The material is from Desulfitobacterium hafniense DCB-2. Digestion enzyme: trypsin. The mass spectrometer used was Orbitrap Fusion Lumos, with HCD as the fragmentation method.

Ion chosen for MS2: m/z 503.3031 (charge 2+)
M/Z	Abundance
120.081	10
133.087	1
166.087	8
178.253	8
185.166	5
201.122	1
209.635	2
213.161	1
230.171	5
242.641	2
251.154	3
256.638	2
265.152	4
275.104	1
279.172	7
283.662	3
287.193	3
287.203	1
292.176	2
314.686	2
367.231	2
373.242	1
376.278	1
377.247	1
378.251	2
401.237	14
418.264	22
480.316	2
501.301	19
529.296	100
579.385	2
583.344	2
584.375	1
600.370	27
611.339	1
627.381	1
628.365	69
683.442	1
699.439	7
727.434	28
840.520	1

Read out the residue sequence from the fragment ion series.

The precursor, m/z 503.3031 with charge state 2+, has neutral mass 1004.592 Da.

Reading from the N-terminal end, the b series starts at a proton (1.007):
b1 287.193: +286.186 = G with the terminal +229.16
b2 401.237: +114.044 = N
b3 529.296: +128.059 = Q
b4 628.365: +99.069 = V
b5 727.434: +99.069 = V
b6 840.520: +113.086 = L/I
Subtracting water and the last b ion from MH+: 147.07 = F

We match the spectrum to [TMT6plex]-GNQVVIF, calculated mass 1004.586 Da. The masses do not tell L from I, so that choice is not read from the ladders.

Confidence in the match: 99%
Fragment ions: 166.087 -> y1+; 279.172 -> y2+; 287.193 -> b1+; 401.237 -> b2+; 529.296 -> b3+; 628.365 -> b4+; 727.434 -> b5+; 840.520 -> b6+; 611.339 -> b4-NH3+; 373.242 -> a2+; 501.301 -> a3+; 600.370 -> a4+; 699.439 -> a5+; 185.166 -> VI-CO internal; 213.161 -> VI internal; 120.081 -> imm. F; 230.171 -> cleaved tag